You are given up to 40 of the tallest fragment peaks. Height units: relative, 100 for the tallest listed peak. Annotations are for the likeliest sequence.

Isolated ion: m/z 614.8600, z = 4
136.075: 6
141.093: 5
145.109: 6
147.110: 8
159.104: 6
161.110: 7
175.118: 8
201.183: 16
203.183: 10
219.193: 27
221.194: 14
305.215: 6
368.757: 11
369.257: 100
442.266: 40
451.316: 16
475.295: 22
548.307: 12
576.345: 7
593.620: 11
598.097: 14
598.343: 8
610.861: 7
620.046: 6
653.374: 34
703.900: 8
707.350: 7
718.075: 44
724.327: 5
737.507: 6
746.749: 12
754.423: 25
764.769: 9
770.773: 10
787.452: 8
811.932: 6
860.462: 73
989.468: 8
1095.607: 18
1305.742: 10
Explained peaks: 175.118: y1; 305.215: tag ion; 369.257: b1(2+); 442.266: y4(2+); 475.295: b3(2+); 548.307: y6(2+); 576.345: b5(2+); 653.374: y8(2+); 703.900: y9(2+); 737.507: b1; 754.423: y10(2+); 787.452: b9(2+); 811.932: y11(2+); 860.462: y12(2+); 1095.607: y6; 1305.742: y8
Rank 1: (itraq8)-K(itraq8)PDTTPLPDEFK(itraq8)R, probability 0.99
Mods: an iTRAQ 8-plex tag on the N-terminus, an iTRAQ 8-plex tag on K1 and an iTRAQ 8-plex tag on K12
Calculated mass: 2455.4203 Da
Backbone bonds with an ion: 8 of 12
Residues whose order the peaks leave open: P6-L7, P8-D9, E10-K12

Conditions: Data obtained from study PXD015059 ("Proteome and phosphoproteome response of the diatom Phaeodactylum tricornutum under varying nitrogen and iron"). Species of origin: Phaeodactylum tricornutum. Experimental condition: material: cells; fraction: fraction 3. Spectra were acquired on LTQ Orbitrap Velos.